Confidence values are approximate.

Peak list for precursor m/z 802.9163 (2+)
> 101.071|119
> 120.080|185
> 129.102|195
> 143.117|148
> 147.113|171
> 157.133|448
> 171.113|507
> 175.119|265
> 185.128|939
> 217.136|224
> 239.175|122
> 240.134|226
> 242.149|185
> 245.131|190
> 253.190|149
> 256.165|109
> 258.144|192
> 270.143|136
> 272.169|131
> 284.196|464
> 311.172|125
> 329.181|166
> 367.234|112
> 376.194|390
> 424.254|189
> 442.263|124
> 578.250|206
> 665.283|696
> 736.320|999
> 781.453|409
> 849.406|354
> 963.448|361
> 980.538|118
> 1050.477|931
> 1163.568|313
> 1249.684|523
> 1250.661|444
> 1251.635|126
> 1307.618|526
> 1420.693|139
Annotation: 143.117: LG-CO internal | 157.133: a(2) | 171.113: LG internal | 175.119: y(1) | 185.128: b(2) | 240.134: LGS-H2O internal | 242.149: ALG internal | 258.144: LGS internal | 329.181: ALGS internal | 376.194: y(3) | 424.254: b(5)-H2O | 442.263: b(5) | 578.250: y(5) | 665.283: y(6) | 736.320: y(7) | 849.406: y(8) | 963.448: y(9) | 1050.477: y(10) | 1163.568: y(11) | 1307.618: y(13) | 1420.693: y(14)
Proposed sequence: LALGSLSNLASSDSNR
Posterior probability: 99%
Chemical formula: C65H113N21O26 | Calculated monoisotopic mass: 1603.8166 Da | Precursor error: +0.9 ppm | Share of listed intensity explained: 67% | Source protein: Armadillo repeat-containing protein 8 (PCOR1329_LOCUS37970, A0ABN9TDA3) | Location: 355-370 | Order not shown by the fragments: L1-A2, G4-S5, S12-D13, S14-N15

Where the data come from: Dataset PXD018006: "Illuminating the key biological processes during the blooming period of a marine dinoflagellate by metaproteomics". Species of origin: Prorocentrum donghaiense. Conditions of this sample: material: cells (field phytoplankton); setting: coastal sea, dinoflagellate bloom area; extract: tryptic peptides, high-pH reversed-phase fraction. Proteolytic enzyme: trypsin. Note that the data were acquired on Q Exactive HF with HCD fragmentation.